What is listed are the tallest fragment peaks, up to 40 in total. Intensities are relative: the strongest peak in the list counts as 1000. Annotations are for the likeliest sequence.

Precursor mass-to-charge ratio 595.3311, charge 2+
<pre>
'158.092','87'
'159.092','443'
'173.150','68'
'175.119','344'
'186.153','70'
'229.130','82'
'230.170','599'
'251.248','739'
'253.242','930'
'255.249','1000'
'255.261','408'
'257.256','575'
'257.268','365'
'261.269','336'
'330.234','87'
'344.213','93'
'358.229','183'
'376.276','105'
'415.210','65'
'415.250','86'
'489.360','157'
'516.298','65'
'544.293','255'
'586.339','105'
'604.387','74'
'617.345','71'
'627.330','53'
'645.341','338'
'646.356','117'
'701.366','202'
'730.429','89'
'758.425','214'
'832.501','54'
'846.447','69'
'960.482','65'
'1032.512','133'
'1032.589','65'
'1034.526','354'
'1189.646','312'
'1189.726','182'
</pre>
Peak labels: y1+ = 175.119; y7+ = 846.447; b1+ = 344.213; b2+ = 415.250; b3+ = 544.293; b4+ = 645.341; b5+ = 758.425; y1-NH3+ = 158.092; y2-NH3+ = 229.130; y3-NH3+ = 415.210; b4-H2O+ = 627.330; a3+ = 516.298; a4+ = 617.345; a5+ = 730.429; precursor+ = 1189.646; imm. W = 159.092; tag ion = 230.170
Peptide: [TMT6plex]-NAETLWAR
P(correct): 99%
Modified residues: a TMT 6/10/11-plex tag on the N-terminus | Order not shown by the fragments: W6-A7

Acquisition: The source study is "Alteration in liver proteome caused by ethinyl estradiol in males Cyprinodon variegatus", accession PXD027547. The sample derives from Cyprinodon variegatus. Experimental condition: run type: fraction series; material: liver; sex: male; TMT mix: 5 ethinyl estradiol 100 ng/L pools and 5 solvent control (DMSO) pools; time: 7 days exposure. Digestion was done with trypsin. Spectra were acquired on LTQ Orbitrap Elite.